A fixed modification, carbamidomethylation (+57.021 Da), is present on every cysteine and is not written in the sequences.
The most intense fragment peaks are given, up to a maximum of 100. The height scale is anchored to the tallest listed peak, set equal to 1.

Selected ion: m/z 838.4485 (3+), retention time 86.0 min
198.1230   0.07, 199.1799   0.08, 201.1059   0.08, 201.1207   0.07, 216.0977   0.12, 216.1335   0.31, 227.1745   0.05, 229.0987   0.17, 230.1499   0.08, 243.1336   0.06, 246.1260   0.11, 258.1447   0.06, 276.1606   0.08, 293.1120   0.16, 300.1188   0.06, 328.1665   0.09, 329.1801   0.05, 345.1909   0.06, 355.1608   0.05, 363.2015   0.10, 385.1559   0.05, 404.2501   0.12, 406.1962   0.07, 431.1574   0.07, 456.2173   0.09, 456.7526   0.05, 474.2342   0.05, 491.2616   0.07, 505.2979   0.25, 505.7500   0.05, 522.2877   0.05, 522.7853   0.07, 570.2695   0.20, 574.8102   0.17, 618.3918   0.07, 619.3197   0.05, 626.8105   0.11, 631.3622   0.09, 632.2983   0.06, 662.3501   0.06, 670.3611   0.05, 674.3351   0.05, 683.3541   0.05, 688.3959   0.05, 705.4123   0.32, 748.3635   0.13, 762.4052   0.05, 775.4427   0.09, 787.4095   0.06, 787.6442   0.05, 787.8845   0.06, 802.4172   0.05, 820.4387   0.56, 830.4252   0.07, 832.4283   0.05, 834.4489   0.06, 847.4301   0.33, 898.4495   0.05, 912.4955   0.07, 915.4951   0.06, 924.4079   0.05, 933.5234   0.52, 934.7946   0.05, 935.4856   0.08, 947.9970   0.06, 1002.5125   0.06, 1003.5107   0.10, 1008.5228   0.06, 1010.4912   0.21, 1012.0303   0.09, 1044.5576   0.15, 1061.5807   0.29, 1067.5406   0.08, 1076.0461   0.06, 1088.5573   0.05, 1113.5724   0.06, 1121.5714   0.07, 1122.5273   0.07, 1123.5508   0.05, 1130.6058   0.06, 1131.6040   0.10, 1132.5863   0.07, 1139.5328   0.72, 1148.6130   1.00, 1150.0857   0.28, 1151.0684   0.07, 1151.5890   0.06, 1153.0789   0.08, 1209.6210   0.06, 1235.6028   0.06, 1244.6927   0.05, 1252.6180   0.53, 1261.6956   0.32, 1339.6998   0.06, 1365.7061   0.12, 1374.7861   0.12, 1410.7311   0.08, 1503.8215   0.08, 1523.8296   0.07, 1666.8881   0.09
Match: SKFQQEVYELLSQLDSITKEK
Confidence: 0.90
Next best: n/a
Modified residues: none; Chemical formula: C112H181N27O38; Theoretical neutral mass: 2512.3061 Da; Precursor error: +7.0 ppm; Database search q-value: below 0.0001; Protein's organism: Nasonia vitripennis; Order not fixed by the main ion series: S1-K2, S16-I17, K19-K21
Fragment assignments: 1148.6130 y10 | 1139.5328 b9 | 820.4387 y7 | 1252.6180 b10 | 933.5234 y8 | 847.4301 b7 | 1261.6956 y11 | 705.4123 y6 | 216.1335 b2 | 1061.5807 y9 | 505.2979 y4 | 1010.4912 b8 | 570.2695 b9++ | 574.8102 y10++ | 293.1120 int. YE | 1044.5576 y9-NH3 | 748.3635 b6 | 216.0977 int. SQ | 1365.7061 b11 | 404.2501 y3 | 1374.7861 y12 | 626.8105 b10++ | 1003.5107 y17-NH3++ | 363.2015 b3 | 1012.0303 y17++ | 1666.8881 y14 | 1067.5406 y18-NH3++ | 199.1799 int. LL-CO | 230.1499 int. TK | 1503.8215 y13 | 522.7853 y9-NH3++ | 491.2616 b4 | 406.1962 int. YEL | 198.1230 b2-H2O | 258.1447 y2-H2O | 1130.6058 y10-H2O | 1235.6028 b10-NH3 | 947.9970 y16++ | 243.1336 int. EL | 345.1909 b3-H2O | 329.1801 int. LSQ | 683.3541 b11++ | 619.3197 b5 | 505.7500 b8++ | 474.2342 b4-NH3 | 227.1745 int. LL | 522.2877 y9-H2O++

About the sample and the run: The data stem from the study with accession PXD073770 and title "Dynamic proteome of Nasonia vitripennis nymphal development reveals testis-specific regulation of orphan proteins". Derived from Nasonia vitripennis. Digestion protease: trypsin. Source instrument: Q Exactive HF.